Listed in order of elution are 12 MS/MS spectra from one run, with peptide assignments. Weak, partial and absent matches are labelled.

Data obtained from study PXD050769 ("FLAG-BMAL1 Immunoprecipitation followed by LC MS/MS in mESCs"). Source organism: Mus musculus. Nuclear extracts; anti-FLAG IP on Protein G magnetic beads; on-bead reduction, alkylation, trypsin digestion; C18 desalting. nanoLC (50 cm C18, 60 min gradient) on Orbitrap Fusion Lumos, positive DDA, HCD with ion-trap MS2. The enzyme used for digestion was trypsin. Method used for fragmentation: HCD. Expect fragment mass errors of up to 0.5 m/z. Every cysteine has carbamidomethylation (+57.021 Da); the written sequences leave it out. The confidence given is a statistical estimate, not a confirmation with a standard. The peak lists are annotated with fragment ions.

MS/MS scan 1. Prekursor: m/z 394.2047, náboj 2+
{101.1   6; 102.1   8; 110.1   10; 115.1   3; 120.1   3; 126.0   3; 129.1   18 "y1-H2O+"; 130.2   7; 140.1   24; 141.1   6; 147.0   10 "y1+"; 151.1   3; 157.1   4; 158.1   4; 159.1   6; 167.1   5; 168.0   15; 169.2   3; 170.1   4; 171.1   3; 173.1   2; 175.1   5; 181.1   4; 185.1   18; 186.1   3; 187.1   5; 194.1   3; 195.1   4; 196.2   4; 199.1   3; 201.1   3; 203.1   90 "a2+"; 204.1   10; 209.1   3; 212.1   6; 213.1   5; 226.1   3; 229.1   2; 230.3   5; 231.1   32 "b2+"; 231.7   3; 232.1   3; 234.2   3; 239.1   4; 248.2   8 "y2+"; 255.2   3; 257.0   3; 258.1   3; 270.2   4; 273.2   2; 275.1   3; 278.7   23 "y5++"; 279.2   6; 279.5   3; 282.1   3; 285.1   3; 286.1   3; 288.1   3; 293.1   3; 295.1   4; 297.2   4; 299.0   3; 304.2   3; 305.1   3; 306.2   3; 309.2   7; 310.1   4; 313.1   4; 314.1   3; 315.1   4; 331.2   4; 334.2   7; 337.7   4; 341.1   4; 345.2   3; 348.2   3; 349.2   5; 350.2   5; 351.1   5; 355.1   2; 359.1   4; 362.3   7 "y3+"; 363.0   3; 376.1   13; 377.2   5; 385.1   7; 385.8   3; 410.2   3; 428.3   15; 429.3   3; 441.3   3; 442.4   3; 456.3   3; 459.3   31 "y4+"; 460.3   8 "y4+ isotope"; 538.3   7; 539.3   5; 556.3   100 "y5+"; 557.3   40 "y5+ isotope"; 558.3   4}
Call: TEPPNTK selected as M+1
P(correct): 98%
Other contenders: none found

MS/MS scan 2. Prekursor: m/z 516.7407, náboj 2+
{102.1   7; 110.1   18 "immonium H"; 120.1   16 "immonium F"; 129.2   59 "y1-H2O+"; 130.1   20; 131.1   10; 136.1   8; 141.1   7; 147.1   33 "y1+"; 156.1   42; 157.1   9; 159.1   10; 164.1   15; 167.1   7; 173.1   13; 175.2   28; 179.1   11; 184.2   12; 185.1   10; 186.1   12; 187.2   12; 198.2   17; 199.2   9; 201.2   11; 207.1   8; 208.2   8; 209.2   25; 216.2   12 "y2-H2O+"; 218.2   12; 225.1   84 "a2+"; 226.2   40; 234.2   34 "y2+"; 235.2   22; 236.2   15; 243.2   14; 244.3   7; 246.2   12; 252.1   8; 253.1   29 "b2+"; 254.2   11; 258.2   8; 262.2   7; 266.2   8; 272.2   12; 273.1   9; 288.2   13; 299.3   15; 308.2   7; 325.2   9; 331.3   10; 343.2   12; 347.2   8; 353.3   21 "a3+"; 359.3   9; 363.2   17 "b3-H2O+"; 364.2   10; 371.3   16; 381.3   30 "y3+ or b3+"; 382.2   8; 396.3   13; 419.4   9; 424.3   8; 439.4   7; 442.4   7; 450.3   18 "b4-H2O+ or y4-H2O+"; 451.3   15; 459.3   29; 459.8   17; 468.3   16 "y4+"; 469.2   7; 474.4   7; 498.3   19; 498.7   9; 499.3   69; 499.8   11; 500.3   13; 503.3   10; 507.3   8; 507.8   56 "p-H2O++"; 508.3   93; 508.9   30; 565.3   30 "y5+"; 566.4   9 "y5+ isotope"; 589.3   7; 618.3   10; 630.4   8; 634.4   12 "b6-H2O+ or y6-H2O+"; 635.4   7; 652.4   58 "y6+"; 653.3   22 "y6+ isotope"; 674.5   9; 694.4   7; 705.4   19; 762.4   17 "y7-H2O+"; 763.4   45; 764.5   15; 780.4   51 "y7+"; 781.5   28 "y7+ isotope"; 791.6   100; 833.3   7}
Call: N(deam)HQSPSFSK
P(correct): 98%
Other contenders: none found

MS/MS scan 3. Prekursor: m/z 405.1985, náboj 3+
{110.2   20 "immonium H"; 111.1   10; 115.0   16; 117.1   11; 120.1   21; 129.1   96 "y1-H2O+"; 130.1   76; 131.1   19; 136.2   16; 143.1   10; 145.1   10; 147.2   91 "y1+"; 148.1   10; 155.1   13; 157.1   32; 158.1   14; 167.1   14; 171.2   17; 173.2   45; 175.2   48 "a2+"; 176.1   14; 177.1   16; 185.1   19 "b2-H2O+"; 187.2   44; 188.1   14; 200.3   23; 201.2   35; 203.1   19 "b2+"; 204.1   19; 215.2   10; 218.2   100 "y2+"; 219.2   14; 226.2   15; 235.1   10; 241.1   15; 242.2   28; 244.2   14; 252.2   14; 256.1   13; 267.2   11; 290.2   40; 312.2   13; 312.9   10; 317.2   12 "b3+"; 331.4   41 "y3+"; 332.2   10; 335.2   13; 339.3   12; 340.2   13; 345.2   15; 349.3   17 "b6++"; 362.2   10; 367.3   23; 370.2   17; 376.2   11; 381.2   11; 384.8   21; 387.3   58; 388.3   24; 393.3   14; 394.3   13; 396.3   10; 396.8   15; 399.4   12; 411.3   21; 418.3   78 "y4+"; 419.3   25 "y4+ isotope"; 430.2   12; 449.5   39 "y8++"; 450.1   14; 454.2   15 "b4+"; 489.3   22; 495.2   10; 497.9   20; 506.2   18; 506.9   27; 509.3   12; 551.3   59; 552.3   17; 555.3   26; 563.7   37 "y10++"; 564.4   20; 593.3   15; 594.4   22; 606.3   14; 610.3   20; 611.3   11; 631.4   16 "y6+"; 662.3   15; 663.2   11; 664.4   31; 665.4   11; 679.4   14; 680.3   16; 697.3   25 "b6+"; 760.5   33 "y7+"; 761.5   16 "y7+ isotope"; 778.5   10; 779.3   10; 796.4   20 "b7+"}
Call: SN(deam)NHENVSLAK
P(correct): 75%
Other contenders: SNN(deam)HENVSLAK, probability 20%

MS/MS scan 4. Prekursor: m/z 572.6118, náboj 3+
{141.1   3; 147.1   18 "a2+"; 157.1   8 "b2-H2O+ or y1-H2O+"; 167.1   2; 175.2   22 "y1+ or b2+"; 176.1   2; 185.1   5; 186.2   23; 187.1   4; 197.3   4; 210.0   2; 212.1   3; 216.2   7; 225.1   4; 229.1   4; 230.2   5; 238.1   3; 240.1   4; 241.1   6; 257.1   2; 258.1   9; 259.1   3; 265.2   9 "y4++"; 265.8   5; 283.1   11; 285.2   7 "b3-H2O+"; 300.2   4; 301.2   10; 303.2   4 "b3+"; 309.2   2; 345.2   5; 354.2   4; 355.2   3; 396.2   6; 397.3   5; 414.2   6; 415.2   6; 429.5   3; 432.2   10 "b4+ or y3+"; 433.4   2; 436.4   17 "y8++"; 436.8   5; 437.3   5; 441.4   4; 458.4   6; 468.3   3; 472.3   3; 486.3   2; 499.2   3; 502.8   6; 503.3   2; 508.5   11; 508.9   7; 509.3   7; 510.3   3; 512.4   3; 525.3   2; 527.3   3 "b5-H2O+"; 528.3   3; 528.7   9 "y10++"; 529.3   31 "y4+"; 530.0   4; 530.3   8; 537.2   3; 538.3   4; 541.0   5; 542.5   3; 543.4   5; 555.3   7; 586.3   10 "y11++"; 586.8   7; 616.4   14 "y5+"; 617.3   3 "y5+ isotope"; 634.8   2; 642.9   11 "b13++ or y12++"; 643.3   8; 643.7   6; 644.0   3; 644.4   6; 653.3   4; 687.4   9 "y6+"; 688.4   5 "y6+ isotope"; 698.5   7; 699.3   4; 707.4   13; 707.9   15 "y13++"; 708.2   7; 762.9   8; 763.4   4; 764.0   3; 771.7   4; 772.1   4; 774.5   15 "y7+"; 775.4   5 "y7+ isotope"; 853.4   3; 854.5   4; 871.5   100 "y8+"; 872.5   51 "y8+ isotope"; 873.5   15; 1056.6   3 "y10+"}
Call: SSQELDGKPSASPQER
P(correct): 99%
Other contenders: none found

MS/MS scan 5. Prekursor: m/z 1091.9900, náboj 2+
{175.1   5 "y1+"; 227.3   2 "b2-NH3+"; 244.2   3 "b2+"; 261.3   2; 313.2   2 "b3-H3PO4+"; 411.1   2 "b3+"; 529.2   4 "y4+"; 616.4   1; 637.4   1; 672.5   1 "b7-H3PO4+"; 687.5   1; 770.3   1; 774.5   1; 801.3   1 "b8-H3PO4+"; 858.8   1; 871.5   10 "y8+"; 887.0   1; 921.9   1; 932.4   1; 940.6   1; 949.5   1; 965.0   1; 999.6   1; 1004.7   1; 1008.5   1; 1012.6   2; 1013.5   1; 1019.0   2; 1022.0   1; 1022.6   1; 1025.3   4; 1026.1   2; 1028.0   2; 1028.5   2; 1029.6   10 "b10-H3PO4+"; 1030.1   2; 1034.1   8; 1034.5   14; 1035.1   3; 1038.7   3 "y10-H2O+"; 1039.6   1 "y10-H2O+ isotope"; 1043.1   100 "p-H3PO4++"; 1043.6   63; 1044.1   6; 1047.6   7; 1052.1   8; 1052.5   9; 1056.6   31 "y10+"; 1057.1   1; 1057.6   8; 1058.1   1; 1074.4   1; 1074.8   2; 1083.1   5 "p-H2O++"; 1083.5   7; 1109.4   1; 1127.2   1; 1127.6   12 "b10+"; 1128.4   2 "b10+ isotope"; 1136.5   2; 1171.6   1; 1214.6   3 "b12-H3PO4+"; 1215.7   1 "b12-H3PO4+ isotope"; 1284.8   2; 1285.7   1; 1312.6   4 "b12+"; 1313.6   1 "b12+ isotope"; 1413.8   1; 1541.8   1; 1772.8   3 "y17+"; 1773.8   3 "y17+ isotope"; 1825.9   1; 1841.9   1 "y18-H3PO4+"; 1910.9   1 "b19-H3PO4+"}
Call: SRS(ph)GSSQELDGKPSASPQER
P(correct): 90%
Other contenders: none found

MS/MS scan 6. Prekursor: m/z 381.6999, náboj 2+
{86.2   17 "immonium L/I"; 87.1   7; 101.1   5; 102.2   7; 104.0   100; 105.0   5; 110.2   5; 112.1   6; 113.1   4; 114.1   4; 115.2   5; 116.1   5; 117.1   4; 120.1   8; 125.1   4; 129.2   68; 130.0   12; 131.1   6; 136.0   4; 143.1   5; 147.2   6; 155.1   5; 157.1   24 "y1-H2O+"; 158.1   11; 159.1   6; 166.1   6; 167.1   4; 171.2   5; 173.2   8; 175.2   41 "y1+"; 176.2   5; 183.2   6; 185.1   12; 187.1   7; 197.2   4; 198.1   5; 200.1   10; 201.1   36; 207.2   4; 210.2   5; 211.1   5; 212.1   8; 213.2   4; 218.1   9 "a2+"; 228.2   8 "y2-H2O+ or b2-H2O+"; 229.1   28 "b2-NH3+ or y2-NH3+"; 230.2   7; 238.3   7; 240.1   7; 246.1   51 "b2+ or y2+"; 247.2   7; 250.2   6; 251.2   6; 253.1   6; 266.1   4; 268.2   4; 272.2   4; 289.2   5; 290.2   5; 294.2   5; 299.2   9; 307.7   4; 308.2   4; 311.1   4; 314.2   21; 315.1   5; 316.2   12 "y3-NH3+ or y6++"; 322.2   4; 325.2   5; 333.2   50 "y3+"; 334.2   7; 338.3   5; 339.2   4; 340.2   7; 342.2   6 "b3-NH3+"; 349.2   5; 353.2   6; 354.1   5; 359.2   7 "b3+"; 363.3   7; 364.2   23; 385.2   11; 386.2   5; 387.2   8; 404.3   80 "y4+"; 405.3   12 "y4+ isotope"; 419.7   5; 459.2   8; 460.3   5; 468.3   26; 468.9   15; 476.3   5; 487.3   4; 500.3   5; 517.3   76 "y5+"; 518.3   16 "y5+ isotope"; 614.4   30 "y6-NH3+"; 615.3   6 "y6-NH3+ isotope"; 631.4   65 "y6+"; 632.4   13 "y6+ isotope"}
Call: MNLASAR
P(correct): 99%
Other contenders: none found

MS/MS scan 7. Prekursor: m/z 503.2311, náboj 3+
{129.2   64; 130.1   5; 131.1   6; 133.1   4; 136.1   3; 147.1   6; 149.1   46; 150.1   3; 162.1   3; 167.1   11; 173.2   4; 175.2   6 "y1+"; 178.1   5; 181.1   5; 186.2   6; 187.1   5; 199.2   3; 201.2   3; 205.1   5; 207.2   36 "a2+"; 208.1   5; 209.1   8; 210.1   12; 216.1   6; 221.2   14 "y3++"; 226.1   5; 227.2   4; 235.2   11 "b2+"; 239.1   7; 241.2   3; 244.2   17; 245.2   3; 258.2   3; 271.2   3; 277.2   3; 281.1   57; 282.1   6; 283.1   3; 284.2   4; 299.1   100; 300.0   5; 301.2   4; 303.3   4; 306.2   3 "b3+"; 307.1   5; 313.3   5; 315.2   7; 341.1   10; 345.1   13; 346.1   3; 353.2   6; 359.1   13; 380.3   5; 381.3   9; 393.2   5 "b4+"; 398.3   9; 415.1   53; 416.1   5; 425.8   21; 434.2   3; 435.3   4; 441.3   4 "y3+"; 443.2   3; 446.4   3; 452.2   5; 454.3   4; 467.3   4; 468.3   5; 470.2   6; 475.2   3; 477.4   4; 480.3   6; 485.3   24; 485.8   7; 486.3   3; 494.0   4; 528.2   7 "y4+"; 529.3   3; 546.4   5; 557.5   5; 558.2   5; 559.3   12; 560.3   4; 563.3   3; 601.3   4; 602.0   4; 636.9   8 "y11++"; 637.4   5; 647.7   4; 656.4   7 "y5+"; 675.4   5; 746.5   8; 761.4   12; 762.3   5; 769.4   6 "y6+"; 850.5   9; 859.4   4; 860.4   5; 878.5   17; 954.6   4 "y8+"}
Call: SFASCGQLQSHER selected as M+1
P(correct): 90%
Other contenders: none found

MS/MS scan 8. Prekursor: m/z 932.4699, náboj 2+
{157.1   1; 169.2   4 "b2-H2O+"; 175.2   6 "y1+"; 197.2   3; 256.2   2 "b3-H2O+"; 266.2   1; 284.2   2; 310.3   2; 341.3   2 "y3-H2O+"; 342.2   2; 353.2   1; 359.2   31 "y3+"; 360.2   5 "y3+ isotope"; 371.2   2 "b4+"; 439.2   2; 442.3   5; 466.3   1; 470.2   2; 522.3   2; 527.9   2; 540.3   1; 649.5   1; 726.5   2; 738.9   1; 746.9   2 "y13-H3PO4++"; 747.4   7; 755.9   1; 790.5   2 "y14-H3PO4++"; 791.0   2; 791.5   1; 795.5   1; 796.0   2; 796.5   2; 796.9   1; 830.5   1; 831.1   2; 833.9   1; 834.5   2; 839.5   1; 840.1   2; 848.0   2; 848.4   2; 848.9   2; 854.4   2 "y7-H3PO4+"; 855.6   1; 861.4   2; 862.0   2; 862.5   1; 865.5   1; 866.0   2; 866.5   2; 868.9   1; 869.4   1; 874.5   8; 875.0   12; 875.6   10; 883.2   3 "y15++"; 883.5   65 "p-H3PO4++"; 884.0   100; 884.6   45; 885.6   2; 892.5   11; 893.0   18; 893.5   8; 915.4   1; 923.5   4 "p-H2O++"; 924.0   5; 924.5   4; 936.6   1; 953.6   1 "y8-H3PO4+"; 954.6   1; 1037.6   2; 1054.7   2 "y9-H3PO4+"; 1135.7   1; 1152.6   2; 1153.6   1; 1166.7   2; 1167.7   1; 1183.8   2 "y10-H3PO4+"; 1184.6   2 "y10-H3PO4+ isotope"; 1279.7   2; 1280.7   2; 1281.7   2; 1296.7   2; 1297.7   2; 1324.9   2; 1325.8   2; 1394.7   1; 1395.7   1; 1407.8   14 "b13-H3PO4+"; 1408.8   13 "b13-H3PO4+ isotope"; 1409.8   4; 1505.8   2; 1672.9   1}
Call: VSSPVLETVQQRT(ph)PSR
P(correct): 85%
Other contenders: VSSPVLETVQQRTPS(ph)R, probability 10%

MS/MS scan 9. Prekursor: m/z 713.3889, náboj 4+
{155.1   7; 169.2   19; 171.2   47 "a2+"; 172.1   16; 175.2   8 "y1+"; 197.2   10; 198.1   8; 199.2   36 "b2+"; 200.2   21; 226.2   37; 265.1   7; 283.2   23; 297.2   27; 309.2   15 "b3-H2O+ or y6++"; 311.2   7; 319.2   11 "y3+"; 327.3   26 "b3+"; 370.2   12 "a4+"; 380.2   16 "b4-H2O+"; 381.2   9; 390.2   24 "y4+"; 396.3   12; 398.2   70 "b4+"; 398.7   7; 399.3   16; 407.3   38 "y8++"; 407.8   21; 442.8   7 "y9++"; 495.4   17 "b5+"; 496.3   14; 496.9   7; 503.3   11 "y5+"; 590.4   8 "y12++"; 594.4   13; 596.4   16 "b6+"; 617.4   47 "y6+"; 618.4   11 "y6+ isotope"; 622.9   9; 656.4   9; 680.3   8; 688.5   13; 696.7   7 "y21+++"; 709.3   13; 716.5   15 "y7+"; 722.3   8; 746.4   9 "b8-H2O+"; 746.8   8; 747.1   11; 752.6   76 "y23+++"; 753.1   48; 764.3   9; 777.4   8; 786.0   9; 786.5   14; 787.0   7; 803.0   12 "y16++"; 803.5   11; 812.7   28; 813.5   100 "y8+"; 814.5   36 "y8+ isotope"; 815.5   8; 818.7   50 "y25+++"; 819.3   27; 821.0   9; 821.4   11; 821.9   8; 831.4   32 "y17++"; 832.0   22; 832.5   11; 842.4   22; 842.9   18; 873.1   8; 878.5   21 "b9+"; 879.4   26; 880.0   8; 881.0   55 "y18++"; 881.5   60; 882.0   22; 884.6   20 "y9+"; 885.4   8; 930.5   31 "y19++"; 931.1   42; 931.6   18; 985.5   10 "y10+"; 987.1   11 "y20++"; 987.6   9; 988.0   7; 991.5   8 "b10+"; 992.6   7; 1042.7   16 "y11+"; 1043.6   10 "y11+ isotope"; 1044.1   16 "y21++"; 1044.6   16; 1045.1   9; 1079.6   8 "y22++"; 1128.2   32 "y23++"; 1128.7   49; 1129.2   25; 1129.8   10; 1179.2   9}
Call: TPQAPTPANLVVGPR(me)SAHGTAPVNIAGSR
P(correct): 85%
Other contenders: none found

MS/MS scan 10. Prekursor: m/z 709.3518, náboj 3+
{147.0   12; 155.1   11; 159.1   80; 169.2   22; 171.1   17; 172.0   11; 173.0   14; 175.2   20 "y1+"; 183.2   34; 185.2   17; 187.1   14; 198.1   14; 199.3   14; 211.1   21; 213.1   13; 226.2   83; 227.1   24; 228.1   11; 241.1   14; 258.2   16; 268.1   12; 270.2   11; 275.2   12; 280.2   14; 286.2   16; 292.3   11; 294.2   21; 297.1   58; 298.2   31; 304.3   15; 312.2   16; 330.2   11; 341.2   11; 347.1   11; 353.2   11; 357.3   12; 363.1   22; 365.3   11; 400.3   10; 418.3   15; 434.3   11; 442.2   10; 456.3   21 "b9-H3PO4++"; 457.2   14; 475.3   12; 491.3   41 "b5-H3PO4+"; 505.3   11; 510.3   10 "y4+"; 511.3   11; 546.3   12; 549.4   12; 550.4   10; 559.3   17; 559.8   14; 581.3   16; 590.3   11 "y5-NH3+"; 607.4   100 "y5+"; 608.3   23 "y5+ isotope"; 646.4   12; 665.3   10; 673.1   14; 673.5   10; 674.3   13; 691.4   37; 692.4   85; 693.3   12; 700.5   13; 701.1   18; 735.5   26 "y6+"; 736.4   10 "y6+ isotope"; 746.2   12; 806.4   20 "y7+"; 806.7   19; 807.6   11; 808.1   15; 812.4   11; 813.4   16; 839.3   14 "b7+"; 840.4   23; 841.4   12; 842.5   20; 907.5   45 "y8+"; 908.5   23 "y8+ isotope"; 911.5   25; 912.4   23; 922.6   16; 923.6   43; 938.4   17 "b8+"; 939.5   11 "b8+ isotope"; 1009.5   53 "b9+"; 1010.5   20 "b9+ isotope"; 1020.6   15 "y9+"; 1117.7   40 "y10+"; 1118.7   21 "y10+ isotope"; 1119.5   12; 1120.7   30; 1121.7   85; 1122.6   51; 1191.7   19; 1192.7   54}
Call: S(ph)PPRASYVAPLTAQPATYR
P(correct): 60%
Other contenders: SPPRAS(ph)YVAPLTAQPATYR, probability 35%

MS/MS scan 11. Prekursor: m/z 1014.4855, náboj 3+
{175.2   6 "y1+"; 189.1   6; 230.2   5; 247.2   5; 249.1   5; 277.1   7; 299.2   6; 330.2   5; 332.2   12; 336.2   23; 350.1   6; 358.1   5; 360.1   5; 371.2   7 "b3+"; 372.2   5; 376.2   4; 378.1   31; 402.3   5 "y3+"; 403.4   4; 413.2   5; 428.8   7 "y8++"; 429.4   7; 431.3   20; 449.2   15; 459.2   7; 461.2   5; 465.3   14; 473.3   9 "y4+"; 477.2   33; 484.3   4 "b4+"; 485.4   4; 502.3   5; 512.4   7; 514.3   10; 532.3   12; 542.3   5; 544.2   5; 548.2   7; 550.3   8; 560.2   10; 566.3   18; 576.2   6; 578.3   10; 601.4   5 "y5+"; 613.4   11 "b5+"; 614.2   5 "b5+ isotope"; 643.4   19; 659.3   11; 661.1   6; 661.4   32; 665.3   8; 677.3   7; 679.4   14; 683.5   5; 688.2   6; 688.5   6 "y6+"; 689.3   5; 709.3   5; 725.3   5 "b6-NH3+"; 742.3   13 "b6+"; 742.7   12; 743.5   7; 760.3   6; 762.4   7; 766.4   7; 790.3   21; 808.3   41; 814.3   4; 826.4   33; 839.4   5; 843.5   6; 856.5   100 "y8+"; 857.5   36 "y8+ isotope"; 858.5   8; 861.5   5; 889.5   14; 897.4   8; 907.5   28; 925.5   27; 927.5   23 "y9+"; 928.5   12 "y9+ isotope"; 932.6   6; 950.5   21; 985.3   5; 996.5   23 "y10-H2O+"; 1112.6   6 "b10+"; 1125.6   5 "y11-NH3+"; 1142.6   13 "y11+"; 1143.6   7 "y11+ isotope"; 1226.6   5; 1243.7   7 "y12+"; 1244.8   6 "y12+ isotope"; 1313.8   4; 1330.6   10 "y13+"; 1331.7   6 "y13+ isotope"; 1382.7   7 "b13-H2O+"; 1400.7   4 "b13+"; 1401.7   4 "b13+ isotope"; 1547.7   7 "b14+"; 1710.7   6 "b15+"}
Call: KLELEEPDSANSSFYSTQSAPASQANLR selected as M+1
P(correct): 70%
Other contenders: KLELEEPDSAN(deam)SSFYSTQSAPASQANLR, probability 10%

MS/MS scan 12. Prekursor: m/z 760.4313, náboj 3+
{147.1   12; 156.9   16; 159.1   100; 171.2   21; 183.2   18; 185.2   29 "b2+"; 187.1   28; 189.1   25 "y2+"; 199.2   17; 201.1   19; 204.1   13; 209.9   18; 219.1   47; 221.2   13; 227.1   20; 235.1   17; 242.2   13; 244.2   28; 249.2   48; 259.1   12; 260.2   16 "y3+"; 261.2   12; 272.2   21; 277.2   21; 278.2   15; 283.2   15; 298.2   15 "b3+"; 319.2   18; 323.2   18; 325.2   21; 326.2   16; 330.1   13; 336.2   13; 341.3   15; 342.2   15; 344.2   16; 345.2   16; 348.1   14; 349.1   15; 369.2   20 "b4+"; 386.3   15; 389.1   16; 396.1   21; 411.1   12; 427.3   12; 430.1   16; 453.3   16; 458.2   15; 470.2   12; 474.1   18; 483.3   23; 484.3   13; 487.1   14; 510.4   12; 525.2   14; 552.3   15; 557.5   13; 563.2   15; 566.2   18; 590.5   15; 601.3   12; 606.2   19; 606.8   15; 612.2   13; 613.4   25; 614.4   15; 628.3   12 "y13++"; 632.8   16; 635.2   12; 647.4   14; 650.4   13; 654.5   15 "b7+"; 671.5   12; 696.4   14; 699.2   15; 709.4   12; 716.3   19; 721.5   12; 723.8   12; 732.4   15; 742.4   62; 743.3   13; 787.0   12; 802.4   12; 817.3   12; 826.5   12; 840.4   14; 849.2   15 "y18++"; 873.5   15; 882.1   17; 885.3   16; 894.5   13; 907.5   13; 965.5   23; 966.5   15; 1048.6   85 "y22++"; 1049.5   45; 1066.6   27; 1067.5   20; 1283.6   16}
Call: IALALTAISLGTARPPPSMSAAGL
P(correct): 65%
Other contenders: none found